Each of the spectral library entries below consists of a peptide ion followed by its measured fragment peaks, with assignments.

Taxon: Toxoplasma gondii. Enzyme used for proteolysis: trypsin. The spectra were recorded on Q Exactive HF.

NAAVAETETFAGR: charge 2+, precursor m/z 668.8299
(1151.568,24) y11;
(1142.685,6);
(1081.519,25);
(1080.538,42) y10;
(1022.517,7);
(981.466,100) y9;
(963.448,12) y9-H2O;
(910.430,38) y8;
(794.418,11);
(781.389,35) y7;
(727.398,19);
(680.337,12) y6;
(657.357,20);
(551.295,14) y5;
(410.244,11);
(361.025,7);
(359.027,11);
(358.135,8);
(356.192,16) b4;
(341.110,7);
(311.210,7);
(304.082,6);
(304.044,17);
(303.180,6) y3;
(275.127,6);
(266.380,5);
(257.124,73) b3;
(244.094,45);
(240.098,10) b3-NH3;
(232.140,6) y2;
(229.130,21) a3;
(227.065,9);
(226.119,6);
(226.083,12);
(218.150,5);
(210.525,23);
(210.502,40);
(198.088,8);
(187.072,5);
(186.088,78) b2;
(171.114,9) int. AV;
(169.062,7) b2-NH3;
(158.093,19) a2;
(143.118,7) int. AV-CO;
(142.712,6);
(136.074,5);
(133.061,22);
(129.103,8);
(127.533,5);
(115.336,5);
(110.072,6)
P(correct): 0.99